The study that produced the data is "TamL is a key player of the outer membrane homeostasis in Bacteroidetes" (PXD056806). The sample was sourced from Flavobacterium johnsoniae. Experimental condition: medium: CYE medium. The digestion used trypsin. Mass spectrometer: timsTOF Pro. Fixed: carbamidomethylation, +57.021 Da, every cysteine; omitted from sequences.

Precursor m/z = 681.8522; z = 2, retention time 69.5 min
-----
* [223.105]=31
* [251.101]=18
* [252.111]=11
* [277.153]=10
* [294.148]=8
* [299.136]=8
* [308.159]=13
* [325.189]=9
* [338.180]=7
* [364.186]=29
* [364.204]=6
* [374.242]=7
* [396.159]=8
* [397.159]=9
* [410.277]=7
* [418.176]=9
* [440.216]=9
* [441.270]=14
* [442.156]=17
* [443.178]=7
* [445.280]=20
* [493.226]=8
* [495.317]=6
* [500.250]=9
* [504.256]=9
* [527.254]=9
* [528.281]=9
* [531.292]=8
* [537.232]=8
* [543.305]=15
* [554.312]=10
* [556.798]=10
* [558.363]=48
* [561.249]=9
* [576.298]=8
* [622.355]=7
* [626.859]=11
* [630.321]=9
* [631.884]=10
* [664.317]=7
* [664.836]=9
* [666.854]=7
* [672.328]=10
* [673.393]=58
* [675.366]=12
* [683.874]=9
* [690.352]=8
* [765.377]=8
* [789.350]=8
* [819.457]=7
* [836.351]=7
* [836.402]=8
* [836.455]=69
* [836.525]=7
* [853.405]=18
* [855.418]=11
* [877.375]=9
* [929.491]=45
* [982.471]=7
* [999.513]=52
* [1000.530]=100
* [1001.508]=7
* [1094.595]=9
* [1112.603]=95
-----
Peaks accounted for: a2 at 223.105; b2 at 251.101; b3 at 364.186; y3 at 374.242; y4 at 445.280; b4 at 527.254; y9^2 at 556.798; y5 at 558.363; y6 at 673.393; y7 at 836.455; y8 at 999.513; y9-H2O at 1094.595; y9 at 1112.603
Peptide matches:
1. SYLYYDIANIK, probability 99%
Formula: C65H95N13O19
Precursor error: +2.3 ppm
Backbone bonds with an ion: 7 of 10
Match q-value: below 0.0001
Protein: Lipoprotein (SAMN05444388_102363, A0A1M5J2U7)
Species: Flavobacterium johnsoniae
Order not shown by the fragments: S1-Y2, N9-K11